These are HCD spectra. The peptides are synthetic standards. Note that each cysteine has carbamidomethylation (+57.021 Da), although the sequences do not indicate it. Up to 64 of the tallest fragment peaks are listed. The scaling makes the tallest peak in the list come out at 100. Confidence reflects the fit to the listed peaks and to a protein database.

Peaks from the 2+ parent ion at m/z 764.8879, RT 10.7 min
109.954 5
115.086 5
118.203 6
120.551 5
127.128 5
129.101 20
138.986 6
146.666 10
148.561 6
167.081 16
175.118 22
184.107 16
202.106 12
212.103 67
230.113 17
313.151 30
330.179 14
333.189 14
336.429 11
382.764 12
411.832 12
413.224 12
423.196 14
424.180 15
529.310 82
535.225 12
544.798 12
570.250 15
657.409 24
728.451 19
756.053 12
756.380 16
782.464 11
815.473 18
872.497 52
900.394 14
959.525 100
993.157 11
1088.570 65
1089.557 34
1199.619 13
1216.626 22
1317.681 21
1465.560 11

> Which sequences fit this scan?
PNTQESGSAKPVSAR
Certainty: 99%
Competing matches: none in contention

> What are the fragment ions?
- 175.118: y(1)
- 333.189: y(3)
- 529.310: y(5)
- 657.409: y(6)
- 728.451: y(7)
- 815.473: y(8)
- 872.497: y(9)
- 959.525: y(10)
- 1088.570: y(11)
- 1216.626: y(12)
- 1317.681: y(13)
- 212.103: b(2)
- 313.151: b(3)
- 570.250: b(5)
- 1199.619: y(12)-NH3
- 423.196: b(4)-H2O
- 424.180: b(4)-NH3
- 184.107: a(2)
- 756.380: precursor-NH3^2
- 230.113: internal TQ

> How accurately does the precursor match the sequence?
The calculated m/z equals 764.8893; accordingly, the error equals -1.9 ppm.

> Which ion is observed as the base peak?
m/z 959.525: y(10), the last 10 residues (SGSAKPVSAR), charge 1+.